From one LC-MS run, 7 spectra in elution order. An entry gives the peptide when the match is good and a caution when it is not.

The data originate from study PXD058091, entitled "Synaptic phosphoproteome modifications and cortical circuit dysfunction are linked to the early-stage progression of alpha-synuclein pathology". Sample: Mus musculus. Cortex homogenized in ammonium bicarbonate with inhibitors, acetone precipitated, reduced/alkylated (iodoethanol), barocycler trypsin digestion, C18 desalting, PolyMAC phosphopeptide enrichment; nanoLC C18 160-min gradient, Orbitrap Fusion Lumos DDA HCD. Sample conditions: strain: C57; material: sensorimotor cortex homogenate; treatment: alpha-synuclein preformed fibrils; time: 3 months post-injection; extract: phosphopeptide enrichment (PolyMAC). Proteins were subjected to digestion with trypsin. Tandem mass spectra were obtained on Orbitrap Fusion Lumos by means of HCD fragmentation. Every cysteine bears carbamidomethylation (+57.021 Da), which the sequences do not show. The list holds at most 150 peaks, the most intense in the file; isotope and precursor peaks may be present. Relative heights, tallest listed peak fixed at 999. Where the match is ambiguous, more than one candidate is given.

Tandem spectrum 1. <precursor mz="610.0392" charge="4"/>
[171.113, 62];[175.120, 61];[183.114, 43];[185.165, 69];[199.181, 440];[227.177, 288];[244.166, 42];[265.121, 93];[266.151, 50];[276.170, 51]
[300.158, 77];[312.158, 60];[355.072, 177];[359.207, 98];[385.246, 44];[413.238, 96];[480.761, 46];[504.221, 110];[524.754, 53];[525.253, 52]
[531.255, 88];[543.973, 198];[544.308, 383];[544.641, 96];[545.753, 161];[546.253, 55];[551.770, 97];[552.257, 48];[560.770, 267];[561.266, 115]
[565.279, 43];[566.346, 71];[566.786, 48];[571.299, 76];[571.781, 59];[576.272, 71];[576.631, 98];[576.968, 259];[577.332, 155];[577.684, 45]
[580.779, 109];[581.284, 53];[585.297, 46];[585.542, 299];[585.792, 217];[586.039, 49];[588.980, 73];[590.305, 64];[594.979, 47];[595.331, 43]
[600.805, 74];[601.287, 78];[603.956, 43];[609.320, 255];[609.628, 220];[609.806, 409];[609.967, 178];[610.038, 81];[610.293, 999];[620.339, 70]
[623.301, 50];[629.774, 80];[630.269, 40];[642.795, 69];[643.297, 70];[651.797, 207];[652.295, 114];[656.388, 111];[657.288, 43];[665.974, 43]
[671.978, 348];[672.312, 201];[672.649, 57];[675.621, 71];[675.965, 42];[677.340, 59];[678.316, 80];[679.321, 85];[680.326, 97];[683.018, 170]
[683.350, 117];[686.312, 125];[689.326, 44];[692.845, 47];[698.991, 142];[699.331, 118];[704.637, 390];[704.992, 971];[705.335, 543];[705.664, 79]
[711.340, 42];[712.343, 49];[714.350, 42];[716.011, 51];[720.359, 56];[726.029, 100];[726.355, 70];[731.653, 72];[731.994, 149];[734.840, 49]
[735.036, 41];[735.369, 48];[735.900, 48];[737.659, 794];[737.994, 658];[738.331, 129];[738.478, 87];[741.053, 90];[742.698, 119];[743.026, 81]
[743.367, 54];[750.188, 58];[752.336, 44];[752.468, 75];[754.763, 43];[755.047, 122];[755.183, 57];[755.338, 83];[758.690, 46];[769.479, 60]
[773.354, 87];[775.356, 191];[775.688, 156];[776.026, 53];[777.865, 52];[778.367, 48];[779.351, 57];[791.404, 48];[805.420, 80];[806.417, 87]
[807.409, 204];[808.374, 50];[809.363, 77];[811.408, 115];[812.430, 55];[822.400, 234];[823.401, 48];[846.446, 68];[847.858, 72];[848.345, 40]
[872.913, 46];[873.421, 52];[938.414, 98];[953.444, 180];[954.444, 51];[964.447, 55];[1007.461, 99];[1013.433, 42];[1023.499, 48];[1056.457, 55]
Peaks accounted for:
175.12 y1
199.18 a2
227.18 b2
266.15 y5-H2O++
545.75 y10++
546.25 y10++ isotope
585.54 precursor-H3PO4++++
585.79 precursor-H3PO4++++ isotope
586.04 precursor-H3PO4++++ 2nd isotope
610.04 precursor++++
620.34 y6
642.80 y12-H2O++
643.30 y12-H2O++ isotope
651.80 y12++
652.30 y12++ isotope
675.62 y18+++
686.31 y13-H3PO4++
704.64 y19+++
737.66 y20+++
737.99 y20+++ isotope
738.33 y20+++ 2nd isotope
775.36 y21+++
775.69 y21+++ isotope
776.03 y21+++ 2nd isotope
808.37 b14++
822.40 y8
823.40 y8 isotope
847.86 y15++
953.44 y9
954.44 y9 isotope
1007.46 y19-H3PO4++
1056.46 y19++
Possible identities:
#1 ILVSSSRPQS[+79.9663]PDHMSDASISSR - 0.90
Taxon: Mus musculus

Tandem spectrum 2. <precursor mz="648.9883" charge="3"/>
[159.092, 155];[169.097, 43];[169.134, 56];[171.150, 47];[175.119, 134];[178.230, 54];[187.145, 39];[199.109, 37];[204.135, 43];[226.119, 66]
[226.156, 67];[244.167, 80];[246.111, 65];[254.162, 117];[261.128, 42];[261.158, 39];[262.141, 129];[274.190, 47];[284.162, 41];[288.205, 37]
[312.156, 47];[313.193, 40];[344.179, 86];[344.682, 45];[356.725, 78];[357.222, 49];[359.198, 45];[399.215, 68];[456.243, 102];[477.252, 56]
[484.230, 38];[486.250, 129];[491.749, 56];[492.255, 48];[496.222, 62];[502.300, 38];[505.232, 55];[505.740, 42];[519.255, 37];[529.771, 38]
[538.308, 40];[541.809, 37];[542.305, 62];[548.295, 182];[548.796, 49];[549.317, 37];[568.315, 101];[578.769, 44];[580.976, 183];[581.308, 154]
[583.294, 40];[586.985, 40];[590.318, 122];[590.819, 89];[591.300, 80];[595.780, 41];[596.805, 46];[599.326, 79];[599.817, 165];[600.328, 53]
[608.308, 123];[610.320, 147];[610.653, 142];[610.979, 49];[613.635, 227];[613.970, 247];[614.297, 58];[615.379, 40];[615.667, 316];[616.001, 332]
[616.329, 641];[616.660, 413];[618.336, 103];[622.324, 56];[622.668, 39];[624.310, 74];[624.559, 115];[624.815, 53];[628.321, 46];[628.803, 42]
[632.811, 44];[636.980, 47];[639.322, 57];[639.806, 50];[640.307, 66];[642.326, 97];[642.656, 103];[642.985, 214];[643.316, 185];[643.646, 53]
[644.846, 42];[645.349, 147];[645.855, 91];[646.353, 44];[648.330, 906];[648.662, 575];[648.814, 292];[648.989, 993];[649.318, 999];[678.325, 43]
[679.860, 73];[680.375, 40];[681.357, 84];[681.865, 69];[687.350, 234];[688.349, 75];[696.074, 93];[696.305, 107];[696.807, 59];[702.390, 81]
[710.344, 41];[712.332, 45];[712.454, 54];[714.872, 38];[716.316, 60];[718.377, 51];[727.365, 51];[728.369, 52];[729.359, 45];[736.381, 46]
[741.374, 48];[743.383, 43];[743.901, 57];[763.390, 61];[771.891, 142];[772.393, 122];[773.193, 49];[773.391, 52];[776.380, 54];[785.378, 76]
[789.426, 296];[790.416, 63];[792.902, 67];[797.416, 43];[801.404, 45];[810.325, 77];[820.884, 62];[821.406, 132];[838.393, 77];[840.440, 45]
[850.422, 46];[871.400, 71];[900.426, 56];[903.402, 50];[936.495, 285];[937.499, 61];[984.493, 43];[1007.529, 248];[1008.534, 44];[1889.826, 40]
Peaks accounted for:
175.12 y1
254.16 b2
274.19 y2
399.22 b3-H2O
456.24 b8-H3PO4++
486.25 b4-H3PO4
496.22 b8-H2O++
505.23 b8++
529.77 b9-H3PO4++
568.32 y10++
578.77 b9++
583.29 b5-H3PO4
616.33 precursor-H3PO4+++
616.66 precursor-H3PO4+++ isotope
642.99 precursor-H2O+++
643.32 precursor-H2O+++ isotope
643.65 precursor-H2O+++ 2nd isotope
648.99 precursor+++
649.32 precursor+++ isotope
681.36 y12++
702.39 y6
712.33 b6-H3PO4
789.43 y7
797.42 y14-H3PO4++
810.33 b6
840.44 b7-H3PO4
936.50 y8
937.50 y8 isotope
1007.53 y9
1008.53 y9 isotope
Possible identities:
#1 RPYS[+79.9663]PEKAFSSNQVVR - 0.99
Taxon: Mus musculus

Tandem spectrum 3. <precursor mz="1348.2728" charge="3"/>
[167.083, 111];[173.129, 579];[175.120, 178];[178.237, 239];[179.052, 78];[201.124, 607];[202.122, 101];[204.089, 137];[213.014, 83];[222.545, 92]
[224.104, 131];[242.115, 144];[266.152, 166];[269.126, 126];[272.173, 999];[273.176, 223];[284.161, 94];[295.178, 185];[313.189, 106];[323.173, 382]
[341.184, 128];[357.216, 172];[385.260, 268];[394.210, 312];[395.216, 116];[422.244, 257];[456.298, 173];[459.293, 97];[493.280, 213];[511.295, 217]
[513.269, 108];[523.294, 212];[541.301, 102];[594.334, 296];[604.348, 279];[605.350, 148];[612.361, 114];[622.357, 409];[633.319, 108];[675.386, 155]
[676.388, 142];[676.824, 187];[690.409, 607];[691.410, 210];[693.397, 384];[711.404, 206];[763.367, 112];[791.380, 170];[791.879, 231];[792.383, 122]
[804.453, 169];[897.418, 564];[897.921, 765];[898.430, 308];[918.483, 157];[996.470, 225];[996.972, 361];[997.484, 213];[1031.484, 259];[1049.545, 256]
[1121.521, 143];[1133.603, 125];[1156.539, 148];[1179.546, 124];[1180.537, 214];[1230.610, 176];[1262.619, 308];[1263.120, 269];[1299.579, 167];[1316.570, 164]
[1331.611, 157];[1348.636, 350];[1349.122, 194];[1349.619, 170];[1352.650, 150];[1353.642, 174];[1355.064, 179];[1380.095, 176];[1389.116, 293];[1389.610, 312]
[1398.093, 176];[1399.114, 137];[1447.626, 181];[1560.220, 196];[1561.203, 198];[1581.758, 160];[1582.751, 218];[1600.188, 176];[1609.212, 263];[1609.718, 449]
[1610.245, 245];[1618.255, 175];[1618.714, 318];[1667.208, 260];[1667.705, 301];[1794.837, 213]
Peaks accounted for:
173.13 a2
175.12 y1
201.12 b2
224.10 int GPS-H2O
242.12 int GPS
266.15 int PSV-H2O
269.13 int PGN
272.17 y2
273.18 y2 isotope
284.16 int PSV
341.18 int VGPS
357.22 b4
385.26 y3
394.21 y7-NH3++
456.30 y4
523.29 b6-H2O
541.30 b6
622.36 b7-H2O
633.32 y11++
676.82 y12++
690.41 y6
691.41 y6 isotope
693.40 b8-H2O
711.40 b8
791.38 y15++
791.88 y15++ isotope
792.38 y15++ 2nd isotope
804.45 y7
897.42 y17++
897.92 y17++ isotope
898.43 y17++ 2nd isotope
918.48 y8
996.47 y19++
996.97 y19++ isotope
1031.48 y20-NH3++
1049.55 y9
1133.60 b13-H2O
1352.65 y12
1353.64 y12 isotope
1398.09 y26++
1581.76 y15
1582.75 b17-NH3
1794.84 y36-H3PO4++
Possible identities:
#1 TVVGPSVAPGNTAPS[+79.9663]PSS[+79.9663]PTSPTPDGTASSEMNNPHAIPR - 0.20
#2 TVVGPSVAPGNTAPS[+79.9663]PSSPTS[+79.9663]PTPDGTASSEMNNPHAIPR - 0.15
#3 TVVGPSVAPGNTAPSPSS[+79.9663]PTS[+79.9663]PTPDGTASSEMNNPHAIPR - 0.10
#4 TVVGPSVAPGNT[+79.9663]APSPSS[+79.9663]PTSPTPDGTASSEMNNPHAIPR - 0.05

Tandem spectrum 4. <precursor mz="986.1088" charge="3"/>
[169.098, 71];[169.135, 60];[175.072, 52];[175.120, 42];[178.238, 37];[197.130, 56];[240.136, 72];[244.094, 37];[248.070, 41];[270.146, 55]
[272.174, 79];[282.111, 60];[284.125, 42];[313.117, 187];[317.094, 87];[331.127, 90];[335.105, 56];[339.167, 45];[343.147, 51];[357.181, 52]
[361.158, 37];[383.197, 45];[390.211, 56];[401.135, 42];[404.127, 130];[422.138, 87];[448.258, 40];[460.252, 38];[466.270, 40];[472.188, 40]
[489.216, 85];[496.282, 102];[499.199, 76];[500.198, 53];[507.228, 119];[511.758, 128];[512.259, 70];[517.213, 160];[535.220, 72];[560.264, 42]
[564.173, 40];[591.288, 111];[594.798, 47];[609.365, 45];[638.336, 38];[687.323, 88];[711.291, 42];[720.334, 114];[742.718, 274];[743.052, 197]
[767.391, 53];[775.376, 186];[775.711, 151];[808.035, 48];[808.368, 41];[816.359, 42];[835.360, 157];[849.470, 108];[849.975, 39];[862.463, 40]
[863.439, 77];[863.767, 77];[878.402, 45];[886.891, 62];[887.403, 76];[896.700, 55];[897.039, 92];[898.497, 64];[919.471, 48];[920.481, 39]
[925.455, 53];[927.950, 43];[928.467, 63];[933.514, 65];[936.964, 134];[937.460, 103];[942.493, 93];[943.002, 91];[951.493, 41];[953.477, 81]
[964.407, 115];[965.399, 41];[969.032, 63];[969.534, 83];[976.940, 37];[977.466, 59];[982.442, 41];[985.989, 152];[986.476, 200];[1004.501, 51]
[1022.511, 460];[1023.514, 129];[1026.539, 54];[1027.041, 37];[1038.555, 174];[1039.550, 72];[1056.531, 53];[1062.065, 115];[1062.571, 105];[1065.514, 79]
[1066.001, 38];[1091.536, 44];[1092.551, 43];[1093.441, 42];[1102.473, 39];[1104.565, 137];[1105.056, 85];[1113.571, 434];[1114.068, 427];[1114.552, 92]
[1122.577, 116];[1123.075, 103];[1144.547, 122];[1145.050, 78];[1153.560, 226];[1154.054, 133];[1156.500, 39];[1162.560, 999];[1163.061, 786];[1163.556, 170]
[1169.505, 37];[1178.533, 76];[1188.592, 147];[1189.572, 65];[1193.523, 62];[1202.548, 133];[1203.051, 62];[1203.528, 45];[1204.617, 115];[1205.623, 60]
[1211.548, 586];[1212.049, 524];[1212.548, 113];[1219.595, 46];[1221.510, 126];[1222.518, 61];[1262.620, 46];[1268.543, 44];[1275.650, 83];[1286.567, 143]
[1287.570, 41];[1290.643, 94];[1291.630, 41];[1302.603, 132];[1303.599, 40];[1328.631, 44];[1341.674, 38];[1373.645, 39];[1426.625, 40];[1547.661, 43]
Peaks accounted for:
175.07 b2
175.12 y1
272.17 y2
317.09 b3-H2O
335.11 b3
343.15 int CSL-H2O
361.16 int CSL
404.13 b4-H2O
422.14 b4
460.25 y4
496.28 int PPSLT
507.23 a5
511.76 y10++
512.26 y10++ isotope
517.21 b5-H2O
535.22 b5
594.80 y12-H3PO4++
816.36 b8
925.46 y9
1004.50 y10-H2O
1022.51 y10
1023.51 y10 isotope
1065.51 y21-H3PO4++
1091.54 y11-H3PO4
1162.56 y23-H3PO4++
1163.06 y23-H3PO4++ isotope
1163.56 y23-H3PO4++ 2nd isotope
1188.59 y12-H3PO4
1202.55 y23-H2O++
1203.05 y23-H2O++ isotope
1211.55 y23++
1212.05 y23++ isotope
1212.55 y23++ 2nd isotope
1262.62 y25-H3PO4++
1268.54 y12-H2O
1286.57 y12
1287.57 y12 isotope
1302.60 y25-H2O++
1426.63 y14-H3PO4
Possible identities:
#1 SSCSLPPSLTTSTLAS[+79.9663]PS[+79.9663]PPSSGHSTPR - 0.80

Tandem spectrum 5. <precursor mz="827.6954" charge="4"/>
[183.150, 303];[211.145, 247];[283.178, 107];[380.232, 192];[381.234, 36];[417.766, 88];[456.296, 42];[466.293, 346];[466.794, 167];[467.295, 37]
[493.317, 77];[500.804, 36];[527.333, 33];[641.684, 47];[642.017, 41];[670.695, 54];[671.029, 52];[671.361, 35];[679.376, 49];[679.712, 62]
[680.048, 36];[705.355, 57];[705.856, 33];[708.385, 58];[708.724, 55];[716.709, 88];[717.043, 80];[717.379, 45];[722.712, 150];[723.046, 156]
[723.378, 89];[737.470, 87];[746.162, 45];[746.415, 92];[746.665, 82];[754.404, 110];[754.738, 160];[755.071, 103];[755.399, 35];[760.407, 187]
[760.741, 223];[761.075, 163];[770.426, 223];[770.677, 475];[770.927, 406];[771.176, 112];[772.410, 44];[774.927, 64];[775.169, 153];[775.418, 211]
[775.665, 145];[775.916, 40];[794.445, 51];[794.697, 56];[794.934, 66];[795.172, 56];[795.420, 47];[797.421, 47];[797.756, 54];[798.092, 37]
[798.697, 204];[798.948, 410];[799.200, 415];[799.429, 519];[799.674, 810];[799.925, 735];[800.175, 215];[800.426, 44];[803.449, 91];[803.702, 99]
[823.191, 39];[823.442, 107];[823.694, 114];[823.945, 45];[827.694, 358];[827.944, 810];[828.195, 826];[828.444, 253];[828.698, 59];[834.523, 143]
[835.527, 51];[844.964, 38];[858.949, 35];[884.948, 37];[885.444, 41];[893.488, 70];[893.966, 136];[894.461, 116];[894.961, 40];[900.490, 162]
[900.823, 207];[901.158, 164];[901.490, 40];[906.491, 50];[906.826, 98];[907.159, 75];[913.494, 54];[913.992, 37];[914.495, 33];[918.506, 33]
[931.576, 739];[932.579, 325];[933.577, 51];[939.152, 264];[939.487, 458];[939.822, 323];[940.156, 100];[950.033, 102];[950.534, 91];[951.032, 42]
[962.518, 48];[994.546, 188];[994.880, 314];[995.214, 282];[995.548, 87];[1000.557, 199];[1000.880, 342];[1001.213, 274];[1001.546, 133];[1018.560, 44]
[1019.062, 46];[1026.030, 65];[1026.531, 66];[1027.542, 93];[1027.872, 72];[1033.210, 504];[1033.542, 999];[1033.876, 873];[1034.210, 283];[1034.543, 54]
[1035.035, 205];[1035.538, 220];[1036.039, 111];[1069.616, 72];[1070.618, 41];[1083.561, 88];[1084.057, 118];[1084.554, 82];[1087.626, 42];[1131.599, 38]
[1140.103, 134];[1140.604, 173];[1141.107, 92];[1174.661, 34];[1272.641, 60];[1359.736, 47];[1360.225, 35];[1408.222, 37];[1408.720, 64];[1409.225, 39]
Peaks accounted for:
183.15 a2
211.15 b2
283.18 int PGK
380.23 int PPGK
381.23 int PPGK isotope
417.77 y8++
456.30 y4
466.29 y9++
466.79 y9++ isotope
467.30 y9++ 2nd isotope
493.32 b5
500.80 y10-H3PO4++
527.33 y5
705.36 y13++
705.86 y13++ isotope
708.39 b21+++
708.72 b21+++ isotope
737.47 y7
797.42 y22+++
797.76 y22+++ isotope
798.09 y22+++ 2nd isotope
823.19 precursor-H2O++++
823.44 precursor-NH3++++
823.69 precursor-NH3++++ isotope
823.95 precursor-NH3++++ 2nd isotope
827.69 precursor++++
827.94 precursor++++ isotope
828.20 precursor++++ 2nd isotope
828.44 precursor++++ 3rd isotope
834.52 y8
835.53 y8 isotope
844.96 b17++
858.95 y16++
893.49 b18++
900.49 b10-H2O
901.49 b10-H2O isotope
918.51 b10
931.58 y9
932.58 y9 isotope
933.58 y9 2nd isotope
939.15 y27+++
939.49 y27+++ isotope
939.82 y27+++ 2nd isotope
940.16 y27+++ 3rd isotope
950.03 b19++
950.53 b19++ isotope
951.03 b19++ 2nd isotope
1000.56 b11-NH3
1018.56 b20++
1019.06 b20++ isotope
1033.21 y30+++
1033.54 y30+++ isotope
1033.88 y30+++ 2nd isotope
1034.21 y30+++ 3rd isotope
1087.63 y11-H3PO4
1140.10 b23-H3PO4++
1140.60 b23-H3PO4++ isotope
1141.11 b23-H3PO4++ 2nd isotope
1174.66 y12-H3PO4
1272.64 y12
1408.22 y27++
1408.72 y27++ isotope
1409.23 y27++ 2nd isotope
Possible identities:
#1 LPPGKPGVGDVSRPFSPPIHSSS[+79.9663]PPPIAPLAR - 0.95
Taxon: Mus musculus

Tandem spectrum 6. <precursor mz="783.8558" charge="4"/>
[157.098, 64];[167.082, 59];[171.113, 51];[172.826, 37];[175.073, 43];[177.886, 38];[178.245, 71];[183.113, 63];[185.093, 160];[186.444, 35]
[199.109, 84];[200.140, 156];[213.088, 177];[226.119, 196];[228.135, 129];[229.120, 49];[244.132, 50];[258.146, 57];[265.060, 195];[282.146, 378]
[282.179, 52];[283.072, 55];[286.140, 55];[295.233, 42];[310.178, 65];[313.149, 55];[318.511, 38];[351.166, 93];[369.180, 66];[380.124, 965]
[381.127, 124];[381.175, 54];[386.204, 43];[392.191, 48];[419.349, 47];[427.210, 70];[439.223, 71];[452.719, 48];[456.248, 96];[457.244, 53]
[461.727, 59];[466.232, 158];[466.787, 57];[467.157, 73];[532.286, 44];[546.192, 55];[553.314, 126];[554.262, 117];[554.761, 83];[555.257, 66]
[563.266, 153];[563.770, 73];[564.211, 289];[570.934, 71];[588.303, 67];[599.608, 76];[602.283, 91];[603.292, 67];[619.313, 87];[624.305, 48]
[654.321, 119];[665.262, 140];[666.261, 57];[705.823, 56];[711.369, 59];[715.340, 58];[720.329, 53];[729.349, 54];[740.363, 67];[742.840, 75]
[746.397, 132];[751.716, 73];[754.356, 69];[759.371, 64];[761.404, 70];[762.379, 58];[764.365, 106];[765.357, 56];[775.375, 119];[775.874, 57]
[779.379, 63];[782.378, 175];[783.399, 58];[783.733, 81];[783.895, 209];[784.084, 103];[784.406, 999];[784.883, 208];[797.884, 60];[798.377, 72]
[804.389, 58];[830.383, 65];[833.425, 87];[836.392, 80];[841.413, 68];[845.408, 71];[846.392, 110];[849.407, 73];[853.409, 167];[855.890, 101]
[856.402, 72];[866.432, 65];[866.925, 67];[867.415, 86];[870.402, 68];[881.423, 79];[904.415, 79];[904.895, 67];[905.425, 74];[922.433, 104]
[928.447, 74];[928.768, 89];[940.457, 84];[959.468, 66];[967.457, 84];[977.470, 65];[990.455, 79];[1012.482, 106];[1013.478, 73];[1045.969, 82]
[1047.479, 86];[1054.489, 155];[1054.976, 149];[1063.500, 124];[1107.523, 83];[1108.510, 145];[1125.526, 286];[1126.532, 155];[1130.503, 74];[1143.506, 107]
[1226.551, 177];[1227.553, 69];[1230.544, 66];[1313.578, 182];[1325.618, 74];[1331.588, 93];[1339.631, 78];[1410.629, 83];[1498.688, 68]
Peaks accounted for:
171.11 int GI
185.09 y2-H3PO4
199.11 int TP
200.14 a2
226.12 int PGA
228.14 b2
229.12 int VE
258.15 int GIS
265.06 y2-H2O
282.15 y3-H3PO4
283.07 y2
286.14 int TPS
310.18 b3-NH3
369.18 y4-H3PO4
380.12 y3
381.13 y3 isotope
386.20 int SQGI
439.22 b4-NH3
456.25 b4
466.23 y5-H3PO4
467.16 y4
546.19 y5-H2O
564.21 y5
602.28 b5-NH3
603.29 b5-NH3 isotope
619.31 b5
665.26 y6
666.26 y6 isotope
742.84 y14-H3PO4++
759.37 precursor-H3PO4++++
764.37 b6-H2O
765.36 b6-NH3
836.39 b7-NH3
853.41 b7
922.43 b8-H2O
940.46 b8
1107.52 b10-H2O
1108.51 b10-NH3
1125.53 b10
1126.53 b10 isotope
Possible identities:
#1 QVVEYYASQGISPGAPRPST[+79.9663]PAMTPSPS[+79.9663]P - 0.40
#2 QVVEYYASQGISPGAPRPS[+79.9663]TPAMTPSPS[+79.9663]P - 0.25
#3 QVVEYYASQGISPGAPRPSTPAMT[+79.9663]PSPS[+79.9663]P - 0.15
#4 QVVEYYASQGIS[+79.9663]PGAPRPSTPAMTPSPS[+79.9663]P - 0.05
Taxon: Mus musculus

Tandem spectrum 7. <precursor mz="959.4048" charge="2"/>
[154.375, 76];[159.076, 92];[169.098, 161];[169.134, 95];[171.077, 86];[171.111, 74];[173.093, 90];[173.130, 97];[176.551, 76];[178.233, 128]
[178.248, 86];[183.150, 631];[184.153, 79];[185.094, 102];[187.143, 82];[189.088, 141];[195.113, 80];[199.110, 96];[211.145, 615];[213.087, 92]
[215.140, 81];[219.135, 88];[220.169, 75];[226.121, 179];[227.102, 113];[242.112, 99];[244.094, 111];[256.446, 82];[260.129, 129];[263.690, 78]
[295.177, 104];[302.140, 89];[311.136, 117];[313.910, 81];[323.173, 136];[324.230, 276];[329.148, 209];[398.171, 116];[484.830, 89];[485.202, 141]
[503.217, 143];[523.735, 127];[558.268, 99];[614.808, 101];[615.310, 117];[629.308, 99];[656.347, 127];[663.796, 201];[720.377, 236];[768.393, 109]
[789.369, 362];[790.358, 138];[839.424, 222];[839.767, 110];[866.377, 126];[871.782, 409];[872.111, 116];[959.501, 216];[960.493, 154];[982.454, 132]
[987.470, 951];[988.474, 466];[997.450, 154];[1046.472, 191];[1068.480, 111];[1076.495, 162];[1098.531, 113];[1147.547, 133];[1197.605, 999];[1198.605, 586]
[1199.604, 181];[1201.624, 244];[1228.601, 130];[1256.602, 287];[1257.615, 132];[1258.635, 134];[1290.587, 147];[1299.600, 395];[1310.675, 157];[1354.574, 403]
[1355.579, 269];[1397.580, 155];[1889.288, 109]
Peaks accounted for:
159.08 b2
219.14 y2
242.11 b3-H2O
260.13 b3
329.15 b4-H2O
503.22 b6-H2O
768.39 y7-H3PO4
866.38 y7
1076.50 y9
1299.60 y12-H3PO4
1397.58 y12
Possible identities:
#1 SATSSSPGS[+79.9663]PIHSLET[+79.9663]SL - 0.50
#2 SATSSSPGS[+79.9663]PIHS[+79.9663]LETSL - 0.15
#3 SATSSSPGS[+79.9663]PLHS[+79.9663]LETSL - 0.15